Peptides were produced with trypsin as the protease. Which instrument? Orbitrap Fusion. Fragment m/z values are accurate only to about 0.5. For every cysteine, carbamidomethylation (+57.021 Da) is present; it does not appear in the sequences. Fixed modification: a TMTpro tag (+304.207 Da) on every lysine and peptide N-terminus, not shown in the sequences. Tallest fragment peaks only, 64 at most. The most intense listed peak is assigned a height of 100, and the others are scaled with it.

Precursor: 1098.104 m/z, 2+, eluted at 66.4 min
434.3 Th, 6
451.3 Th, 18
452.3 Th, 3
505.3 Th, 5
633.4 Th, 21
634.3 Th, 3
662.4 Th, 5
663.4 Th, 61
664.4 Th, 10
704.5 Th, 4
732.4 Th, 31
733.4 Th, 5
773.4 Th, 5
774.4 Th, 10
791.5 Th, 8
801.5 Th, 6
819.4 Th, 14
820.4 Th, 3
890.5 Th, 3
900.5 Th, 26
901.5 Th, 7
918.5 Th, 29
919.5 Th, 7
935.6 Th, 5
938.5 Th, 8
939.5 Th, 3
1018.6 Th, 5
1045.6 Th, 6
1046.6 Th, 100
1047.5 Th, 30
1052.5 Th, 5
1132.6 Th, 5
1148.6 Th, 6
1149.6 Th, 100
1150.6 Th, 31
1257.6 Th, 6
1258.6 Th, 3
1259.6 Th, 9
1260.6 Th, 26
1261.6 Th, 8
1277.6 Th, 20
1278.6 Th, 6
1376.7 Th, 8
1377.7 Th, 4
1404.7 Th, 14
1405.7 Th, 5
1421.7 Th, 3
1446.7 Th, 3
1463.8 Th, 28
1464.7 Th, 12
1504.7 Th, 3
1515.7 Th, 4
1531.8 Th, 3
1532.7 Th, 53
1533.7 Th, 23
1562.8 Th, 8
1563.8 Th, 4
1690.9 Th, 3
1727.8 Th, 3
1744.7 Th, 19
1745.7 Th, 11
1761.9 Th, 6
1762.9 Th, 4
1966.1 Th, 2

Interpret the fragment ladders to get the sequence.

Precursor m/z 1098.104, charge 2+, neutral mass 2194.193 Da.

With water plus a proton (19.018) as the starting point, the y ladder from the C-terminus reads:
y1 451.3: +432.3 = K(+304.21)
y3 663.4: +212.1 = tentatively D + P, or L/I + V, order unknown
y5 938.5: +275.1 = tentatively C(+57.02) + D, or F + Q, or M(+15.99) + Q, order unknown
y6 1052.5: +114.0 = N
y7 1149.6: +97.1 = P
y8 1277.6: +128.0 = Q
y9 1376.7: +99.1 = V
y10 1463.8: +87.1 = S
y11 1562.8: +99.0 = V
y12 1690.9: +128.1 = Q
y13 1761.9: +71.0 = A
From the end of the y ladder to the whole peptide (MH+): 433.3 = E with the terminal +304.21

Series: b; read from: N-terminus; start: a proton (1.007):
b2 505.3: +504.3 = tentatively A + E, or L/I + S, or T + V, after taking off the terminal +304.21, order unknown
b3 633.4: +128.1 = Q
b4 732.4: +99.0 = V
b5 819.4: +87.0 = S
b6 918.5: +99.1 = V
b7 1046.6: +128.1 = Q
b9 1257.6: +211.0 = tentatively N + P, order unknown
b10 1404.7: +147.1 = F
b11 1532.7: +128.0 = Q
b13 1744.7: +212.0 = tentatively D + P, or L/I + V, order unknown
From the last b ion to the whole peptide (MH+, less water): 432.5 = K(+304.21)

Reading, N- to C-terminus: EAQVSVQPNFQ{212.0}K (unresolved stretches are given as masses).

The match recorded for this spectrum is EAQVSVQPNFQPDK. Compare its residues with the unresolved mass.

PD accounts for the 212.0 gap (calc. 212.080).
Whole peptide: calculated 2194.188 Da, measured 2194.193.

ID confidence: confident
Ion assignments: 451.3 y_1; 452.3 y_1+i; 505.3 b_2; 633.4 b_3; 634.3 b_3+i; 663.4 y_3; 664.4 y_3+i; 704.5 a_4; 732.4 b_4; 733.4 b_4+i; 773.4 y_4-H2O; 774.4 y_4-NH3; 801.5 b_5-H2O; 819.4 b_5; 820.4 b_5+i; 890.5 a_6; 900.5 b_6-H2O; 918.5 b_6; 919.5 b_6+i; 938.5 y_5; 939.5 y_5+i; 1018.6 a_7; 1046.6 b_7; 1047.5 b_7+i; 1052.5 y_6; 1132.6 y_7-NH3; 1149.6 y_7; 1150.6 y_7+i; 1257.6 b_9; 1258.6 b_9+i; 1259.6 y_8-H2O; 1260.6 y_8-NH3; 1261.6 y_8-NH3+i; 1277.6 y_8; 1278.6 y_8+i; 1376.7 y_9; 1377.7 y_9+i; 1404.7 b_10; 1405.7 b_10+i; 1446.7 y_10-NH3; 1463.8 y_10; 1464.7 y_10+i; 1504.7 a_11; 1515.7 b_11-NH3; 1532.7 b_11; 1533.7 b_11+i; 1562.8 y_11; 1563.8 y_11+i; 1690.9 y_12; 1727.8 b_13-NH3; 1744.7 b_13; 1745.7 b_13+i; 1761.9 y_13; 1762.9 y_13+i